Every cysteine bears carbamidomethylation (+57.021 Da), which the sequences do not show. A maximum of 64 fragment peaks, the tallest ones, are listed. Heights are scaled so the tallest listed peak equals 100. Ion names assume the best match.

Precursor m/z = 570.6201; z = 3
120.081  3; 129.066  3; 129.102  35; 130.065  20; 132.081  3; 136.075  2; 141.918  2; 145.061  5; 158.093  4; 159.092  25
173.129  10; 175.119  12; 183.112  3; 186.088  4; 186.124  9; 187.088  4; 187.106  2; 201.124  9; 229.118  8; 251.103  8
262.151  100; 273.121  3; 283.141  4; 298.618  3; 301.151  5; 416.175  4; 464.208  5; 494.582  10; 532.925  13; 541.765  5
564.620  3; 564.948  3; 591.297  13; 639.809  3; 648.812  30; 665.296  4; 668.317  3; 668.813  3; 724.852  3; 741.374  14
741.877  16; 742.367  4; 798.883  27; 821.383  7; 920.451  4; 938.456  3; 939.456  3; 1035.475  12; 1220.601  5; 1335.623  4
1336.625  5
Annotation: 120.081 = immonium F | 158.093 = y1-NH3 | 175.119 = y1 | 186.124 = int GK | 187.106 = int VS | 201.124 = a2 | 229.118 = b2 | 262.151 = y2 | 301.151 = int DGK | 416.175 = int DGKD | 464.208 = y4 | 494.582 = y13+++ | 532.925 = y14+++ | 541.765 = y9++ | 564.620 = parent-H2O+++ | 564.948 = parent-NH3+++ | 591.297 = y10++ | 639.809 = y11-H2O++ | 648.812 = y11++ | 724.852 = b13++ | 741.374 = y13++ | 741.877 = y13++ isotope | 798.883 = y14++
Top hit: IDGKDVSIRFDSDSR - confident, 99%
Modified residues: none; Elemental formula: C71H116N22O27; Bond coverage: 8 of 14; Protein match: Methylcrotonoyl-CoA carboxylase subunit alpha, mitochondrial (mccc-1, O45430); Protein positions: 513-527; Protein's organism: Caenorhabditis elegans

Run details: Organism: Caenorhabditis elegans. Sample conditions: material: whole animals, neuronal proteins labelled by TurboID; genotype: pkc-1(nj3) loss of function; pan-neuronal TurboID; time: young adult; extract: streptavidin-enriched proteins, total peptides. The digest was prepared with trypsin. How were the spectra acquired? On Q Exactive HF, using HCD.